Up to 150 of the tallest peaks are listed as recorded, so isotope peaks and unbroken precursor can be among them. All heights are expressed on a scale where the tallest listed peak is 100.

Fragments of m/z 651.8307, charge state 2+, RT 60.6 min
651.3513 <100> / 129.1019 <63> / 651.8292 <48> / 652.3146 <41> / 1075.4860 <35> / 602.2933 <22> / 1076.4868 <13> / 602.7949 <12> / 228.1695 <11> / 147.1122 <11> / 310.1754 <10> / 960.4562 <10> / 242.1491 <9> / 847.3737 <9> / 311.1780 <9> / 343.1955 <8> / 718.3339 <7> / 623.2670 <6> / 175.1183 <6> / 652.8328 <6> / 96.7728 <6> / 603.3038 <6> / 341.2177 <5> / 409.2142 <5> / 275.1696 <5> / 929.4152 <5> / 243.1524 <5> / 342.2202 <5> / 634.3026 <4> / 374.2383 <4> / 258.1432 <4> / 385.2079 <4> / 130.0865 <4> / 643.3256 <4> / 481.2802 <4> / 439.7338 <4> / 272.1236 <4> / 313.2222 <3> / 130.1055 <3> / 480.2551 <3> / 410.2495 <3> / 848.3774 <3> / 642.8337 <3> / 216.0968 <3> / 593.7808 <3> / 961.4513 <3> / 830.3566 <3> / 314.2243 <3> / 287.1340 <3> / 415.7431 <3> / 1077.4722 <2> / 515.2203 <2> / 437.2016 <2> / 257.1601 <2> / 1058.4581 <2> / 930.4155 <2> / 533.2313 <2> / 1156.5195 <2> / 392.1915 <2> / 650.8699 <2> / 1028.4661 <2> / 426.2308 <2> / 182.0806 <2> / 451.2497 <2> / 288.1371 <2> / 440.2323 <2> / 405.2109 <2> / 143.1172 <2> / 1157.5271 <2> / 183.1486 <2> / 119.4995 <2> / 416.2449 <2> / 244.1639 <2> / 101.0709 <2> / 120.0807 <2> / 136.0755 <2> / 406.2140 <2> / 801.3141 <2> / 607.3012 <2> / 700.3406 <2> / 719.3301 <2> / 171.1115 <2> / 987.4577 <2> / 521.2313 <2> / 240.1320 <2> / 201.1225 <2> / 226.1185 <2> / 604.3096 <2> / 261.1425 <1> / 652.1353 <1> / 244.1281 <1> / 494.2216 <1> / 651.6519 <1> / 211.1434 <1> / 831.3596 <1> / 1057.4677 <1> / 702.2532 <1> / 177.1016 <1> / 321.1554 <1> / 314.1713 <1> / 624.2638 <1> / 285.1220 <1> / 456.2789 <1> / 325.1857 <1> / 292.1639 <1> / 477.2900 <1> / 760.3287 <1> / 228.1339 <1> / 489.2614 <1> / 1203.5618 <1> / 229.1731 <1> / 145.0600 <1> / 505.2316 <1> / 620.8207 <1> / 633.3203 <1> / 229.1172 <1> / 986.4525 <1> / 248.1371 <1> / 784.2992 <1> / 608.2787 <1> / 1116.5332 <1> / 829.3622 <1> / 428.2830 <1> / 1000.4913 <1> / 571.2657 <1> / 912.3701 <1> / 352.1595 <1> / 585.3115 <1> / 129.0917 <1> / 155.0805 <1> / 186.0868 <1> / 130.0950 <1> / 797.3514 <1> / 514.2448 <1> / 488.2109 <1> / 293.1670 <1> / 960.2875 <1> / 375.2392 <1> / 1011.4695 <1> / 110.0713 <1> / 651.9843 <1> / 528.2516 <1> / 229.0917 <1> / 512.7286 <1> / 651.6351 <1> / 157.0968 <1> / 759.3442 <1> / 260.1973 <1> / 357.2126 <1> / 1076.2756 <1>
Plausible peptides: {"VKDLEDNDVQK": 0.99}
Modifications: none; Monoisotopic mass: 1301.6463 Da; Error: +0.4 ppm; Backbone bonds with an ion: 10 of 10; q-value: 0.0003; Neutral mass: 1301.647 Da; Order taken from the database: none
Peak annotations: y1 147.1122, y2 275.1696, y3 374.2383, y4 489.2614, y6 718.3339, y7 847.3737, y8 960.4562, y9 1075.4860, y10^2 602.2933, b2 228.1695, b3 343.1955, b4 456.2789, b6 700.3406, b8 929.4152, y1-18 129.1019, y1-17 130.0865, y2-18 257.1601, y2-17 258.1432, y3-17 357.2126, y7-18 829.3622, y9-18 1057.4677, y9-17 1058.4581, y10-17^2 593.7808, b2-17 211.1434, b3-18 325.1857, a4 428.2830, precursor^2 651.8292, int(DL-28) 201.1225, int(VQ) 228.1339, int(DL) 229.1172, int(KD) 244.1281, Q immonium 101.0709, y1-18 iso1 130.1055, b2 iso1 229.1731, y3 iso1 375.2392, y10^2 iso1 602.7949, y7 iso1 848.3774, b8 iso1 930.4155, y8 iso1 961.4513, y9 iso1 1076.4868

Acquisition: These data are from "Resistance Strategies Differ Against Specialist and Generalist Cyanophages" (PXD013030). The sample: organism: Synechococcus; treatment: cyanophage infection. Digestion was done with trypsin. Instrument and fragmentation method: Q Exactive, HCD.